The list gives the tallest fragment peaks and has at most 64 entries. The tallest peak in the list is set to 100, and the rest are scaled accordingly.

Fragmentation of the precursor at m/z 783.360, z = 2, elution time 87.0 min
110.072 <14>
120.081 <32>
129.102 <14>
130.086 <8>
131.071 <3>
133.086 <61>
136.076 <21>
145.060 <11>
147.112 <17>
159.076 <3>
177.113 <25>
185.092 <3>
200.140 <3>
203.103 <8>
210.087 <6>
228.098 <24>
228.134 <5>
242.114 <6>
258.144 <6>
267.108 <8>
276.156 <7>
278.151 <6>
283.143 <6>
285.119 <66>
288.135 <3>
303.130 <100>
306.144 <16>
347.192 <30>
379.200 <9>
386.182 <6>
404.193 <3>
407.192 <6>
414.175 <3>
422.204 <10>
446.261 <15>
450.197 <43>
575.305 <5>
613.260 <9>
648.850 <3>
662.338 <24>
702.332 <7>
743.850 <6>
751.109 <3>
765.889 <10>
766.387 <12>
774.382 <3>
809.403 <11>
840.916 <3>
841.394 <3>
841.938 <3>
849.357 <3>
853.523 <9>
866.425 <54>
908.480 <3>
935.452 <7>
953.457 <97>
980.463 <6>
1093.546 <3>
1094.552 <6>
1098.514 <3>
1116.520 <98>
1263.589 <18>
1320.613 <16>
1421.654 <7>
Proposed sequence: (carb)-TTGFYSGFSEVAEK
P(correct): 99%
Other candidates: none close
Elemental formula: C70H100N16O25
Bonds covered: 13 of 13
Source protein: AT-rich interactive domain-containing protein 4B (ARID4B, Q4LE39)
Residues: 891-904
Stretches of unproven order: none
Labelled peaks:
303.130  b3
1116.520  y10
953.457  y9
285.119  b3-H2O
866.425  y8
450.197  b4
120.081  imm. F
347.192  y3
662.338  y6
228.098  b2-H2O
136.076  imm. Y
1263.589  y11
147.112  y1
1320.613  y12
306.144  int(TGF)
446.261  y4
129.102  y1-H2O
145.060  b1
809.403  y7
422.204  a4
613.260  b5
130.086  y1-NH3
276.156  y2
702.332  y13-H2O^2
1421.654  y13
935.452  y9-H2O
258.144  y2-H2O
575.305  y5
159.076  int(TG)
1098.514  y10-H2O
288.135  int(TGF-H2O)

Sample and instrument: Taxonomy: Homo sapiens. Experimental condition: strain: U2OS; treatment: hydroxyurea; time: 24 h; extract: His10-SUMO-2 conjugate purification (denaturing). Proteins were subjected to digestion with trypsin. The data were collected using HCD fragmentation.